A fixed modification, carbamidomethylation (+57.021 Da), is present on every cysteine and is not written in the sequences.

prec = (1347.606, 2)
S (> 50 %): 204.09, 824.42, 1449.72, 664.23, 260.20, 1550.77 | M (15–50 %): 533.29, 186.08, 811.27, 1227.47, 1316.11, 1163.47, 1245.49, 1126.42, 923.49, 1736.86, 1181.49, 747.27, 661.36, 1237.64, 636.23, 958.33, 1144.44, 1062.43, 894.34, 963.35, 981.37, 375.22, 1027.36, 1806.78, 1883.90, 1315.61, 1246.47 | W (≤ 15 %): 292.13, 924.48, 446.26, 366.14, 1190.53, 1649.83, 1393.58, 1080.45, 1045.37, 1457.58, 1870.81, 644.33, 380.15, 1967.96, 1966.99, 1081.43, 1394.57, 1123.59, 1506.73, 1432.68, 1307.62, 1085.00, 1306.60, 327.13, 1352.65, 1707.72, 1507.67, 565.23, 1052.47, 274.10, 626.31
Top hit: [Gln->pyro-Glu]-QDGGGEHM[Oxidation]FSVTPDNSLVYQSADLK
Confidence: near certain, 99%
Chemical formula: C115H172N30O43S | Explained intensity: 73% | Bonds covered: 16 of 24 | Precursor neutral mass: 2693.197 Da
Identified fragments:
m/z 260.20: y2
m/z 274.10: int(SAD)
m/z 292.13: int(YQ)
m/z 327.13: int(PDN)
m/z 375.22: y3
m/z 446.26: y4
m/z 533.29: y5
m/z 626.31: int(PDNSLV)
m/z 636.23: a7
m/z 644.33: y6-NH3
m/z 661.36: y6
m/z 664.23: b7
m/z 747.27: b8-CH4SO
m/z 811.27: b8
m/z 824.42: y7
m/z 894.34: b9-CH4SO
m/z 923.49: y8
m/z 958.33: b9
m/z 981.37: b10-CH4SO
m/z 1027.36: b10-H2O
m/z 1045.37: b10
m/z 1123.59: y10
m/z 1126.42: b11-H2O
m/z 1144.44: b11
m/z 1181.49: b12-CH4SO
m/z 1227.47: b12-H2O
m/z 1237.64: y11
m/z 1245.49: b12
m/z 1315.61: precursor-CH4SO++
m/z 1316.11: precursor-CH4SO++ 13C
m/z 1352.65: y12
m/z 1432.68: y13-NH3
m/z 1449.72: y13
m/z 1457.58: b14
m/z 1550.77: y14
m/z 1649.83: y15
m/z 1707.72: b17-CH4SO
m/z 1736.86: y16
m/z 1806.78: b18-CH4SO
m/z 1870.81: b18

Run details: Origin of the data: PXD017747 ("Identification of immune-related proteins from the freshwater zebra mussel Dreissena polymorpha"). organism=Dreissena polymorpha. Protein digestion was performed with trypsin. Note that the instrument was Q Exactive HF.